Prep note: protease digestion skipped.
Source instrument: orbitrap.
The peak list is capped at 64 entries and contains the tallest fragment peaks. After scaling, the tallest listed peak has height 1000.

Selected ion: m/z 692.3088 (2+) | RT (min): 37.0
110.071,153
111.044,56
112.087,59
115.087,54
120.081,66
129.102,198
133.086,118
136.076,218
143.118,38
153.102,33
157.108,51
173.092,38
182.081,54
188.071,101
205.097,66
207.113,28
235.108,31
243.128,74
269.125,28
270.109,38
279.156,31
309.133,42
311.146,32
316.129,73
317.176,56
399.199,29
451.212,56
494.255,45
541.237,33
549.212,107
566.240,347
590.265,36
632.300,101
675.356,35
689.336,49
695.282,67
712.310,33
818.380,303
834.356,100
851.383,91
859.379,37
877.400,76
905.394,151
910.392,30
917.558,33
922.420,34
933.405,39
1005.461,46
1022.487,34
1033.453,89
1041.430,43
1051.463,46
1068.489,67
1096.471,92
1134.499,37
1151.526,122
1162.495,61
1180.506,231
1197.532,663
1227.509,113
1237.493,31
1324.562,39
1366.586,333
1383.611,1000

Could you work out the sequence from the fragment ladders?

The precursor appears at m/z 692.3088 with charge 2+; its neutral mass is 1382.603 Da.

y ions read from the C-terminal end; the starting point is water plus a proton (19.018):
y1 205.097: +186.079 = W
y ion 689.336: +484.239 = an unassigned stretch
y ion 818.380: +129.044 = E
y ion 933.405: +115.025 = D
y ion 1096.471: +163.066 = Y
y ion 1227.509: +131.038 = M
Remaining mass between the last y ion and MH+: 156.10 = R

b ladder, read from the N-terminal end, beginning with a proton (1.007):
b ion 451.212: +450.205 = an unassigned stretch
b ion 566.240: +115.028 = D
b ion 695.282: +129.042 = E
b ion 851.383: +156.101 = R
b ion 922.420: +71.037 = A
The last b ion falls 443.18 short of MH+ minus water, which corresponds to an unassigned stretch

b 922.420 plus y 205.097 differs from the neutral mass plus two protons by 257.10 = a gap, perhaps A + W, or E + Q

Partial sequence: RMYDERA(257.10 Da)W.

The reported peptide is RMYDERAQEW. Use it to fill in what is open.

257.10 Da is QE, whose residues add up to 257.101.
The whole peptide comes to 1382.604 Da, against 1382.603 measured.

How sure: 99%
Peaks accounted for: 112.087 (immonium R-NH3); 136.076 (immonium Y); 205.097 (y_1); 316.129 (y_2-H2O); 451.212 (b_3); 549.212 (b_4-NH3); 566.240 (b_4); 590.265 (b_9²⁺); 689.336 (y_5); 695.282 (b_5); 818.380 (y_6); 834.356 (b_6-NH3); 851.383 (b_6); 905.394 (b_7-NH3); 922.420 (b_7); 933.405 (y_7); 1033.453 (b_8-NH3); 1096.471 (y_8); 1162.495 (b_9-NH3); 1227.509 (y_9); 1383.611 (precursor)